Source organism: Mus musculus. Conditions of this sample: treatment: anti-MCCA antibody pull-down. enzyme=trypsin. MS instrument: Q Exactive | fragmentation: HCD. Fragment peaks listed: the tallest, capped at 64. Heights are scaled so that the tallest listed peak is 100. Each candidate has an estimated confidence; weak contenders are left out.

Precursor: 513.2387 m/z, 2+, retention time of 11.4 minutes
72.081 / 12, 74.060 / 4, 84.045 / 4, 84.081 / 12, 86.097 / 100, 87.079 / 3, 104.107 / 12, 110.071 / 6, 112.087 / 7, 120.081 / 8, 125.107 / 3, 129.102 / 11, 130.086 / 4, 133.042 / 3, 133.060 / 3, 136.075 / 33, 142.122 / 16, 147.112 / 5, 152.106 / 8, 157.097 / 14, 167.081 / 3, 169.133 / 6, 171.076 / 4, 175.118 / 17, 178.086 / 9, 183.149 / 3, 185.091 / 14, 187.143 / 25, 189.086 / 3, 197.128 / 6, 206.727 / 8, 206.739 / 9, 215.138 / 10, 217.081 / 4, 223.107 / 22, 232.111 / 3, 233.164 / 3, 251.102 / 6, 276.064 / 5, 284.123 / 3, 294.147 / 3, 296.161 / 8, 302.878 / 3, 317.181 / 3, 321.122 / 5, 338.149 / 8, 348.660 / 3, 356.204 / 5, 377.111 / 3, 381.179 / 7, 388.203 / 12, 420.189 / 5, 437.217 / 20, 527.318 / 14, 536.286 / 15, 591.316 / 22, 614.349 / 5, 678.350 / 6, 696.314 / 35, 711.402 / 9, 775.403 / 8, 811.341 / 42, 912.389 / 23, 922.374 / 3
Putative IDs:
1) LTDC[+57.0215]VVM[+31.9898]R - 0.90
Modifications: carbamidomethylation on C4 and dioxidation on M7 | Elemental formula: C40H72N12O15S2 | Mass error: -5.2 ppm | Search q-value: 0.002 | Neutral mass: 1024.463 Da | Residues whose order the peaks leave open: none
Ions assigned: 86.097 (imm. L/I), 811.341 (y6), 696.314 (y5), 187.143 (a2), 912.389 (y7), 437.217 (y3), 175.118 (y1), 536.286 (y4), 72.081 (imm. V), 215.138 (b2), 338.149 (y2), 112.087 (imm. R-17), 197.128 (b2-18), 276.064 (internal-DC[+57.0215]), 420.189 (y3-17), 321.122 (y2-17), 74.060 (imm. T), 217.081 (internal-TD), 133.042 (imm. C(cam)), 377.111 (internal-TDC[+57.0215]), 348.660 (y5(2+)), 189.086 (internal-TD-28)